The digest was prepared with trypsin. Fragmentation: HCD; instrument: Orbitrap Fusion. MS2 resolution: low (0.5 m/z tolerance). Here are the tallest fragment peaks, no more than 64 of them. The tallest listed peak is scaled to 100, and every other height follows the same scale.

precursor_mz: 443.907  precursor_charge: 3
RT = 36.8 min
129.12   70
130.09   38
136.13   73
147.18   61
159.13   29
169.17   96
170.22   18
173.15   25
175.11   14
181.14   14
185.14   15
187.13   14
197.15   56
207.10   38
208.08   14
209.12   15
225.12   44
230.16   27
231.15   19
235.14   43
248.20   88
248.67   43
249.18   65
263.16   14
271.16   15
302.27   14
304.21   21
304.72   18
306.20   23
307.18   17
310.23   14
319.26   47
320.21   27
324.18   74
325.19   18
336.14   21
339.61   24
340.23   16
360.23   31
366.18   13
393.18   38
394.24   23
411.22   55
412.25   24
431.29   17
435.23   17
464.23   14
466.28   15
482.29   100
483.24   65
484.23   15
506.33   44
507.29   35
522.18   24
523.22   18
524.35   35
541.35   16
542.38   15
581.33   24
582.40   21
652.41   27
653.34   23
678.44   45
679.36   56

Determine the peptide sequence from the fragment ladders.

Precursor m/z = 443.907, charge = 3+, neutral mass = 1328.699 Da.

Beginning at water plus a proton (19.018), read the y ions from the C-terminus:
y1 147.18: +128.16 = K/Q
y2 248.20: +101.02 = T
y3 319.26: +71.06 = A
y4 482.29: +163.03 = Y
y5 581.33: +99.04 = V
y6 678.44: +97.11 = P
MH+ - last y ion: 651.27 = an open gap

The b ladder begins at 1.007 (a proton) and is read from the N-terminus:
b 187.13: +186.12 = a gap that fits W, or A + D, or E + G, or S + V (order open)
b 324.18: +137.05 = H
b 411.22: +87.04 = S
b 524.35: +113.13 = L/I
b 652.41: +128.06 = K/Q

Together the steps give <186.12>HSL(K/Q)PVYAT(K/Q), with each open stretch written as its mass. Leu and Ile weigh the same, so both are written L.

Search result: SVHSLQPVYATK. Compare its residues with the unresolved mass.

Gap 186.12 -> SV (186.100)
Its calculated mass is 1328.709 Da, and the precursor gives 1328.699.

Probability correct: 0.99
Fragment ions:
m/z 129.12: y1-H2O
m/z 136.13: imm(Y)
m/z 147.18: y1
m/z 159.13: a2
m/z 169.17: b2-H2O
m/z 187.13: b2
m/z 230.16: y2-H2O
m/z 248.20: y2
m/z 306.20: b3-H2O
m/z 319.26: y3
m/z 324.18: b3
m/z 411.22: b4
m/z 482.29: y4
m/z 506.33: b9^2+ or b5-H2O
m/z 524.35: b5
m/z 581.33: y5
m/z 652.41: b6
m/z 678.44: y6